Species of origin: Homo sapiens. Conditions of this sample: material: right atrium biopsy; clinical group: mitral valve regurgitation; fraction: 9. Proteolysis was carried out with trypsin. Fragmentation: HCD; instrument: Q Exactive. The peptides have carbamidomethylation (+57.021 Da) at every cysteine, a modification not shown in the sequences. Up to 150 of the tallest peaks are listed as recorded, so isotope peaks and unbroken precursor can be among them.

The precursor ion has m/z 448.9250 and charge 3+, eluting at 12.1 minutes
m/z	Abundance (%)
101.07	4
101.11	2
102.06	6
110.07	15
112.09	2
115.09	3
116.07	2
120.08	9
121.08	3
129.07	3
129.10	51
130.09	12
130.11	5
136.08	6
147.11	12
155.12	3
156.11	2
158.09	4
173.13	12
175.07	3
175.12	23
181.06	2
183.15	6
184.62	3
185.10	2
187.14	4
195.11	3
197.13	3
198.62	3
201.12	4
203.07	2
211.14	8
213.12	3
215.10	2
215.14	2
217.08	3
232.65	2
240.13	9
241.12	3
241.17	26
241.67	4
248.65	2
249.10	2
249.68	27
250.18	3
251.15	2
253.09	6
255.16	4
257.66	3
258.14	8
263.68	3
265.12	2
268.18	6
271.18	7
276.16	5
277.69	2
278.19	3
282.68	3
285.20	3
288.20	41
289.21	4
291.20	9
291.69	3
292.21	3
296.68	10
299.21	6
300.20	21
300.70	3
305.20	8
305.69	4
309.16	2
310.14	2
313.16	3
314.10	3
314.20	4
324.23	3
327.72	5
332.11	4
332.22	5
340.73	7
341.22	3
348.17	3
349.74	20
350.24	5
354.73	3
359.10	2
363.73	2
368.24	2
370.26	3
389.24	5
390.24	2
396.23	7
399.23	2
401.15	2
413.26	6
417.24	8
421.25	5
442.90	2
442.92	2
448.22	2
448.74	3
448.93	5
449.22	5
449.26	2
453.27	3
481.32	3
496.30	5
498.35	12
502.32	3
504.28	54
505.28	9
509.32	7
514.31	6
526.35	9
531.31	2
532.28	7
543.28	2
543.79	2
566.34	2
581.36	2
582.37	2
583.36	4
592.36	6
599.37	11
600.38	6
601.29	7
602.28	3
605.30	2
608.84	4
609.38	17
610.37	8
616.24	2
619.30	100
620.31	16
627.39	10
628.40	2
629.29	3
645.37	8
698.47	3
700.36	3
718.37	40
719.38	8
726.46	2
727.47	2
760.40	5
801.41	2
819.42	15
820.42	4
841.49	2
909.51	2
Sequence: KRQITVDSEIR
P(correct): 99%
Mods: none
Molecular formula: C56H101N19O19
Monoisotopic mass: 1343.7521 Da
Bond coverage: 10 of 10
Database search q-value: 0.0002
Assigned peaks: 101.07 is Q immonium | 101.11 is a1 | 102.06 is E immonium | 112.09 is R-NH3 immonium | 158.09 is y1-NH3 | 173.13 is int(TV-CO) | 175.07 is int(DS-CO) | 175.12 is y1 | 187.14 is int(IT-CO) | 197.13 is int(IT-H2O) | 198.62 is b3-NH3^2 | 201.12 is int(TV) | 203.07 is int(DS) | 215.10 is int(VD) | 215.14 is int(IT) | 217.08 is int(SE) | 255.16 is b4-NH3^2 | 263.68 is b4^2 | 268.18 is b2-NH3 | 271.18 is y2-NH3 | 285.20 is b2 | 288.20 is y2 | 289.21 is y2 M+1 | 305.20 is b5-H2O^2 | 305.69 is b5-NH3^2 | 314.10 is int(DSE-H2O) | 314.20 is b5^2 | 332.11 is int(DSE) | 354.73 is b6-H2O^2 | 363.73 is b6^2 | 396.23 is b3-NH3 | 399.23 is y3-H2O | 413.26 is b3 | 417.24 is y3 | 421.25 is b7^2 | 442.92 is p-H2O^3 | 448.93 is p^3 | 449.26 is p^3 M+1 | 498.35 is a4 | 504.28 is y4 | 505.28 is y4 M+1 | 509.32 is b4-NH3 | 526.35 is b4 | 601.29 is y5-H2O | 602.28 is y5-NH3 | 608.84 is y10^2 | 609.38 is b5-H2O | 610.37 is b5-NH3 | 619.30 is y5 | 620.31 is y5 M+1 | 627.39 is b5 | 628.40 is b5 M+1 | 698.47 is a6 | 700.36 is y6-H2O | 718.37 is y6 | 719.38 is y6 M+1 | 726.46 is b6 | 727.47 is b6 M+1 | 801.41 is y7-H2O | 819.42 is y7 | 820.42 is y7 M+1 | 841.49 is b7